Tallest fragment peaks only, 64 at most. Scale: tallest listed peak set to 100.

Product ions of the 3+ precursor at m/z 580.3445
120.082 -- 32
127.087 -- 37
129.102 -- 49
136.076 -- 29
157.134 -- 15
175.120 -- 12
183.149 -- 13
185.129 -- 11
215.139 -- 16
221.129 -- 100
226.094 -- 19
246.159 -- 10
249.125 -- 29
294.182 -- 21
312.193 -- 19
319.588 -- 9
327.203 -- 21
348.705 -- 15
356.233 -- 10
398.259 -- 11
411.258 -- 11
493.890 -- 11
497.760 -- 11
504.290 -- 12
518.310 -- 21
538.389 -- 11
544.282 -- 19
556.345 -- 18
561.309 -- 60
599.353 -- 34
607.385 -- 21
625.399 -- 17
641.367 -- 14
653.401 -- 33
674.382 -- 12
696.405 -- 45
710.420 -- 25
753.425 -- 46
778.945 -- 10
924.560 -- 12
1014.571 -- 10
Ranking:
1) TFPITVITLGPPSKPK[+43.0058] (prob. 0.20)
2) TFPITVITLGPPSK[+43.0058]PK (prob. 0.20)
3) anything else (prob. 0.60)
The peaks do not settle the modification site.
Interpreted peaks for the leading candidate: F immonium (120.082) | a_2 (221.129) | b_2 (249.125) | PIT-H2O internal (294.182) | PIT internal (312.193) | y_6++ (348.705) | PITV internal (411.258) | y_5 (599.353) | b_6-H2O (641.367) | y_6 (696.405) | y_7 (753.425)

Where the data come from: The study covers Anolis carolinensis and Pogona vitticeps. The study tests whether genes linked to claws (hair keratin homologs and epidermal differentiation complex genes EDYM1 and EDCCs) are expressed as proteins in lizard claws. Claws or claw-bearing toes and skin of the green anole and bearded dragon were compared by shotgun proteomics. Experimental condition: material: back skin. Enzyme: trypsin. Instrument: Orbitrap Exploris 480, HCD.